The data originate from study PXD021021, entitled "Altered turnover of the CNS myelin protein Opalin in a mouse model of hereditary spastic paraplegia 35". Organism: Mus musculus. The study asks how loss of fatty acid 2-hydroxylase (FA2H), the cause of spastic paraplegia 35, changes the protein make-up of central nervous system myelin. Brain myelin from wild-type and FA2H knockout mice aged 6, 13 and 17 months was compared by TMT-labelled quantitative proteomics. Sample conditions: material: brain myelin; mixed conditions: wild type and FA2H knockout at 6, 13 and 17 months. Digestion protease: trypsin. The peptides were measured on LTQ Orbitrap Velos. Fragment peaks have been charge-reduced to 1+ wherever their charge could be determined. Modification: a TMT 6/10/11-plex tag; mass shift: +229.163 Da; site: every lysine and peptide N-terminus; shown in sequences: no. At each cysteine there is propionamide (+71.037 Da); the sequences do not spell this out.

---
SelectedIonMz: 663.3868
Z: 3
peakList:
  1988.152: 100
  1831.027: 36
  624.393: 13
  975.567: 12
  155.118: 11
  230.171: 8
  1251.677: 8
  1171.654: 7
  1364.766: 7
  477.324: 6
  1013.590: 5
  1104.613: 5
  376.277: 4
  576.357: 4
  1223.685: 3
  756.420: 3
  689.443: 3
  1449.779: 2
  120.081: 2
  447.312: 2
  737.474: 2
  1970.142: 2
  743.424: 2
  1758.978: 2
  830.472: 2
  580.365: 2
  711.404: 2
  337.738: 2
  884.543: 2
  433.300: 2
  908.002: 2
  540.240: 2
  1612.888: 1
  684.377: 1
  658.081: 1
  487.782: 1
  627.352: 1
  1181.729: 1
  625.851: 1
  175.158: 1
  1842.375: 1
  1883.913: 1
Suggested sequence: SKWDEFIFTK
Confidence in the match: 99%
Lower-ranked matches: n/a
Molecular formula: C87[13C]12H149N16[15N]3O23 | Calculated mass: 1987.1387 Da | Precursor error: -0.1 ppm | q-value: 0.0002 | Observed mass: 1987.139 Da
Peaks accounted for:
| m/z | ion |
|---|---|
| 120.081 | Imm-F |
| 230.171 | intact tag |
| 337.738 | b2²⁺ |
| 376.277 | y1 |
| 477.324 | y2 |
| 624.393 | y3 |
| 737.474 | y4 |
| 756.420 | b8²⁺ |
| 884.543 | y5 |
| 975.567 | b4 |
| 1013.590 | y6 |
| 1104.613 | b5 |
| 1223.685 | a6 |
| 1251.677 | b6 |
| 1364.766 | b7 |
| 1612.888 | b9 |
| 1988.152 | precursor |